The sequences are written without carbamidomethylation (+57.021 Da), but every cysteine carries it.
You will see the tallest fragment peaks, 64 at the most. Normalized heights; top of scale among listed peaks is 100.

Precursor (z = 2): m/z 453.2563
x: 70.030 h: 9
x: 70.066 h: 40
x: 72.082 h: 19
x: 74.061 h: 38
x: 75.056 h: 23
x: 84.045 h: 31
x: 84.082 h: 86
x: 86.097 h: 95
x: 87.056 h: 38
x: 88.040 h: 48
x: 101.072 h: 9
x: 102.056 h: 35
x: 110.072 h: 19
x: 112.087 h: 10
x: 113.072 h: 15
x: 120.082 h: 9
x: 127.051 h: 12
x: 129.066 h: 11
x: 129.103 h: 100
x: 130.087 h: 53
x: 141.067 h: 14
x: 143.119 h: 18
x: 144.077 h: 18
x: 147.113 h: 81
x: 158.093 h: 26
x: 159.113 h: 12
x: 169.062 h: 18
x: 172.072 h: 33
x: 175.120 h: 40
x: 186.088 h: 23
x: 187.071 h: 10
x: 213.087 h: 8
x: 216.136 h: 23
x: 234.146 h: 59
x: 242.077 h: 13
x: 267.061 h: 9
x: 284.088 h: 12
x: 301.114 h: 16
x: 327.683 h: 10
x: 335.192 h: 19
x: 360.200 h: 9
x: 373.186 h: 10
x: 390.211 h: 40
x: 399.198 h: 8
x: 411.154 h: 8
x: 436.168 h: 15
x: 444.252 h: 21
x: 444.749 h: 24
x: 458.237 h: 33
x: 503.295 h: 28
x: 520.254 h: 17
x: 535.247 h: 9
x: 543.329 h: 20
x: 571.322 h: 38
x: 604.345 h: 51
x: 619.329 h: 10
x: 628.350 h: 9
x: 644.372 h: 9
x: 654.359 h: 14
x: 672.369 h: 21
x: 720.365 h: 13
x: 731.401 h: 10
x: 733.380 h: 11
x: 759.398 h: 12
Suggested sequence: RDSVLTSK 98%
Modified residues: none; Calculated monoisotopic mass: 904.4978 Da; Precursor error: +0.3 ppm; Bond coverage: 4 of 7; From protein: DnaJ homolog subfamily C member 8 (DNAJC8, O75937); Residues: 33-40; Measured neutral mass: 904.498 Da; Residues the ladder does not order: R1-V4
Fragment assignments:
x: 70.030 h: 9 ann: n/a
x: 70.066 h: 40 ann: n/a
x: 72.082 h: 19 ann: immonium V
x: 74.061 h: 38 ann: immonium T
x: 75.056 h: 23 ann: n/a
x: 84.045 h: 31 ann: n/a
x: 84.082 h: 86 ann: immonium K-NH3
x: 86.097 h: 95 ann: immonium L/I
x: 87.056 h: 38 ann: n/a
x: 88.040 h: 48 ann: immonium D
x: 101.072 h: 9 ann: n/a
x: 102.056 h: 35 ann: n/a
x: 110.072 h: 19 ann: n/a
x: 112.087 h: 10 ann: immonium R-NH3
x: 113.072 h: 15 ann: n/a
x: 120.082 h: 9 ann: n/a
x: 127.051 h: 12 ann: n/a
x: 129.066 h: 11 ann: n/a
x: 129.103 h: 100 ann: y1-H2O
x: 130.087 h: 53 ann: y1-NH3
x: 141.067 h: 14 ann: n/a
x: 143.119 h: 18 ann: n/a
x: 144.077 h: 18 ann: n/a
x: 147.113 h: 81 ann: y1
x: 158.093 h: 26 ann: n/a
x: 159.113 h: 12 ann: n/a
x: 169.062 h: 18 ann: n/a
x: 172.072 h: 33 ann: n/a
x: 175.120 h: 40 ann: n/a
x: 186.088 h: 23 ann: n/a
x: 187.071 h: 10 ann: n/a
x: 213.087 h: 8 ann: n/a
x: 216.136 h: 23 ann: y2-H2O
x: 234.146 h: 59 ann: y2
x: 242.077 h: 13 ann: n/a
x: 267.061 h: 9 ann: n/a
x: 284.088 h: 12 ann: n/a
x: 301.114 h: 16 ann: n/a
x: 327.683 h: 10 ann: b6-H2O^2+
x: 335.192 h: 19 ann: y3
x: 360.200 h: 9 ann: n/a
x: 373.186 h: 10 ann: n/a
x: 390.211 h: 40 ann: n/a
x: 399.198 h: 8 ann: n/a
x: 411.154 h: 8 ann: n/a
x: 436.168 h: 15 ann: n/a
x: 444.252 h: 21 ann: precursor-H2O^2+
x: 444.749 h: 24 ann: precursor-NH3^2+
x: 458.237 h: 33 ann: b4
x: 503.295 h: 28 ann: n/a
x: 520.254 h: 17 ann: n/a
x: 535.247 h: 9 ann: n/a
x: 543.329 h: 20 ann: a5
x: 571.322 h: 38 ann: b5
x: 604.345 h: 51 ann: n/a
x: 619.329 h: 10 ann: n/a
x: 628.350 h: 9 ann: n/a
x: 644.372 h: 9 ann: a6
x: 654.359 h: 14 ann: b6-H2O
x: 672.369 h: 21 ann: b6
x: 720.365 h: 13 ann: n/a
x: 731.401 h: 10 ann: y7-H2O
x: 733.380 h: 11 ann: n/a
x: 759.398 h: 12 ann: b7

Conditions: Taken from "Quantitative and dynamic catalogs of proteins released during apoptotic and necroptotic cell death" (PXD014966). Sample organism: Homo sapiens. Conditions of this sample: time: 7 h; method: label-free. Digestion was done with trypsin. Which fragmentation method? HCD.